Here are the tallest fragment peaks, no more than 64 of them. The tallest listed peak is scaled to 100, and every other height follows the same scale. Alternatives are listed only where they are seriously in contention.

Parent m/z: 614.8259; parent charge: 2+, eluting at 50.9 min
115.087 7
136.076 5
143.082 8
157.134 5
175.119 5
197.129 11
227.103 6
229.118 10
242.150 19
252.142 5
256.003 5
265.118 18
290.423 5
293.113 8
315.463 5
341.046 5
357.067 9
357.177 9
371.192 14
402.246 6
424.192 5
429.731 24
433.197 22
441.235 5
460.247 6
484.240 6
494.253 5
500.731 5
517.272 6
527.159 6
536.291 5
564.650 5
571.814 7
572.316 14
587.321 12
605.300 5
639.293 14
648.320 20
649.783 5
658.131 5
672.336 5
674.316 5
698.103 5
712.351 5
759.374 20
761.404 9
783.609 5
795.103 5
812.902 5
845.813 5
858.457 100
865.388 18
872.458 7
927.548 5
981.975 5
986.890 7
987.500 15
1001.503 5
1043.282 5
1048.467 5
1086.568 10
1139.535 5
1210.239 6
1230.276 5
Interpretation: AAVEPLGSEEVK (90%)
Mods: none; Molecular formula: C53H89N13O20; Species: Chlamydomonas reinhardtii; Neutral mass: 1227.637 Da; Stretches of unproven order: G7-K12
Peak annotations: y8 at 858.457 | y8++ at 429.731 | y6 at 648.320 | b3 at 242.150 | y9 at 987.500 | b4 at 371.192 | y10 at 1086.568 | y7 at 761.404 | b2 at 143.082 | a2 at 115.087 | internal-PLGSE at 484.240 | y9++ at 494.253

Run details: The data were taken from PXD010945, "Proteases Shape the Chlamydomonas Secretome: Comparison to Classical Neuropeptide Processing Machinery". The sample comes from Chlamydomonas reinhardtii. Conditions of this sample: material: soluble secretome of mating gametes; extract: SDS-PAGE gel slice, tryptic digest. The protease here was trypsin. The instrument used was Orbitrap Fusion.